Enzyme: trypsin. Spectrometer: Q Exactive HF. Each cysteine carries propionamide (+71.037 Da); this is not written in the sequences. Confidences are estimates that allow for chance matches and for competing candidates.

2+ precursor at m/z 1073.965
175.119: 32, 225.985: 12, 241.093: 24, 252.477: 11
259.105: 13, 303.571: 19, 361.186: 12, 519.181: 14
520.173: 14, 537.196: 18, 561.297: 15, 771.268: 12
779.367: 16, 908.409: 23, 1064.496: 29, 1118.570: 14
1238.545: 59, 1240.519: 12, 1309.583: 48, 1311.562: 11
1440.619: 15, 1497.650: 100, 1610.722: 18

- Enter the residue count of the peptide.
  Residues: 20.

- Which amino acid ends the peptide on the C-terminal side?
  It is arginine (R).

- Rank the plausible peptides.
  NGSYDIGMACGVESMSLADR
Chance of being right: 0.99

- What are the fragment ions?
  175.12 y1, 361.19 y3, 561.30 y5, 779.37 y7, 908.41 y8, 1064.50 y10, 1238.55 y11, 1309.58 y12, 1440.62 y13, 1497.65 y14, 1610.72 y15, 259.11 b3, 537.20 b5, 241.09 b3-H2O, 519.18 b5-H2O, 520.17 b5-NH3

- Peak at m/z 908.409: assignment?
  The ion observed at m/z 908.409 is y8. It represents the last 8 residues (ESMSLADR), charge 1+.

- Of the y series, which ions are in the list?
  y1, y3, y5, y7, y8, y10, y11, y12, y13, y14 and y15.

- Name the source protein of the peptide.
  Acetyl-CoA acyltransferase 1 (ACAA1, Q3ZC41), residues 139 to 158.

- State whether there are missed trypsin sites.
  None present.